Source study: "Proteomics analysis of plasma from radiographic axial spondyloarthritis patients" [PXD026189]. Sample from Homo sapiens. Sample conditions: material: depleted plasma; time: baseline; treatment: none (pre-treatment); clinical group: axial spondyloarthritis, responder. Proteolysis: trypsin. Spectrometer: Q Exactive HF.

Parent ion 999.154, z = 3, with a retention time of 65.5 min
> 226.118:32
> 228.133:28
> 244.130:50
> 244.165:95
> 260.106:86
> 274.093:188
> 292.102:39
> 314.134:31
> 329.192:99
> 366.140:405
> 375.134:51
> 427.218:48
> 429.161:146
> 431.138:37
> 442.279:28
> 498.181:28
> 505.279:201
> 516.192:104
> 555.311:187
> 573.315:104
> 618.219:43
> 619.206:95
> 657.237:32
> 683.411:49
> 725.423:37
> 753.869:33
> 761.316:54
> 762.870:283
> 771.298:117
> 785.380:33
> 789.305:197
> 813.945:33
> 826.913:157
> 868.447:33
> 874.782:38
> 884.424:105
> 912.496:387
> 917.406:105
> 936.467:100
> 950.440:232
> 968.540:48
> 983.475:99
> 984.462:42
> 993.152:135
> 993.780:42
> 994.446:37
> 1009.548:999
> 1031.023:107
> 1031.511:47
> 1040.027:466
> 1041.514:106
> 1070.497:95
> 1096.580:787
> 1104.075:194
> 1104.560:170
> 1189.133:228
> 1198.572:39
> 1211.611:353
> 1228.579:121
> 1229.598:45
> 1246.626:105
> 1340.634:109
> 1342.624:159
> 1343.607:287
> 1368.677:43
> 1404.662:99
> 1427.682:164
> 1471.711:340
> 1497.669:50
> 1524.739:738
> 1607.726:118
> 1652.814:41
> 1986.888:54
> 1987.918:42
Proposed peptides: {"GMADQ[Deamidated]DGLKPTIDKPSEDSPPLEMLGPR": "very strong, 98%"}
Mods: deamidation on Q5; Share of listed intensity explained: 78%; Cleavages seen: 19 of 27; Organism: Homo sapiens; Observed mass: 2994.440 Da; Residues whose order the peaks leave open: G1-M2, G7-L8, P10-I12, P21-E23, G26-R28
Peak labels:
329.192: y3+
442.279: y4+
573.315: y5+
912.496: y8+
1009.548: y9+
505.279: y9++
1096.580: y10+
1211.611: y11+
1340.634: y12+
1427.682: y13+
1524.739: y14+
762.870: y14++
1652.814: y15+
826.913: y15++
884.424: y16++
1040.027: y19++
1104.075: y20++
1189.133: y22++
1246.626: y23++
1368.677: y25++
936.467: y26+++
260.106: b3+
375.134: b4+
619.206: b6+
789.305: b8+
917.406: b9+
1228.579: b12+
1343.607: b13+
1471.711: b14+
950.440: b18++
1986.888: b19+
753.869: y14-H2O++
1031.023: y19-H2O++
1031.511: y19-NH3++
771.298: b8-H2O+
761.316: a8+
993.152: precursor-H2O+++
244.130: DK internal
314.134: PSE internal
427.218: PTID internal
429.161: PSED internal
431.138: ADQ[Deamidated]D internal
516.192: PSEDS internal
555.311: PTIDK internal